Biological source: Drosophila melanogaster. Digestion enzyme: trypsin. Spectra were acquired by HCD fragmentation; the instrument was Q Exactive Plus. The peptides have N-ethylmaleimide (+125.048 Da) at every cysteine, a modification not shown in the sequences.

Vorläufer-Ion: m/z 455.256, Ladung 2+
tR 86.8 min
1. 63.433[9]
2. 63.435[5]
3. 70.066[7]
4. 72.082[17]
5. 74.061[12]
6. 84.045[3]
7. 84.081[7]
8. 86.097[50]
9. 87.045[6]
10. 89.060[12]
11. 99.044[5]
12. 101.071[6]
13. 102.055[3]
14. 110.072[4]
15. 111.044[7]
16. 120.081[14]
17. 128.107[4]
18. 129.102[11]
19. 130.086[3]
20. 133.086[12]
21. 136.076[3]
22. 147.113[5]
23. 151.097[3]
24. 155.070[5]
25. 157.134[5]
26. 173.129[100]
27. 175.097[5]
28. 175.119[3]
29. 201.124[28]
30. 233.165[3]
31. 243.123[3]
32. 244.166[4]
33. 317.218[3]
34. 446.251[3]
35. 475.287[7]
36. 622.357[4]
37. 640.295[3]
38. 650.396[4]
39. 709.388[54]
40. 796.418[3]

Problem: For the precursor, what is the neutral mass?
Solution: Applying (m/z − 1.00728) × 2 yields 908.497 Da.

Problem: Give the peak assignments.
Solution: 173.129 [a2]; 709.388 [y7]; 86.097 [imm(L/I)]; 201.124 [b2]; 72.082 [imm(V)]; 120.081 [imm(F)]; 74.061 [a1]; 129.102 [y1-H2O]; 475.287 [y5]; 84.081 [imm(K-NH3)]; 147.113 [y1]; 622.357 [y6]; 317.218 [y3]; 130.086 [y1-NH3]; 446.251 [precursor-H2O++]

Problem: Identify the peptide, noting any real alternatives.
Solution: TVSFGTGIK
Probability: 0.99
Lower-ranked matches: n/a

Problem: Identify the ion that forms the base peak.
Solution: The signal at m/z 173.129 is annotated a2: the first 2 residues (TV), charge 1+, minus CO.

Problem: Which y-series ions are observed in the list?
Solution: y1, y3, y5, y6 and y7.

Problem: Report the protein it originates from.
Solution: Nuclear pore complex protein Nup153 (Nup153, Q9VXE6), residues 1350 to 1358.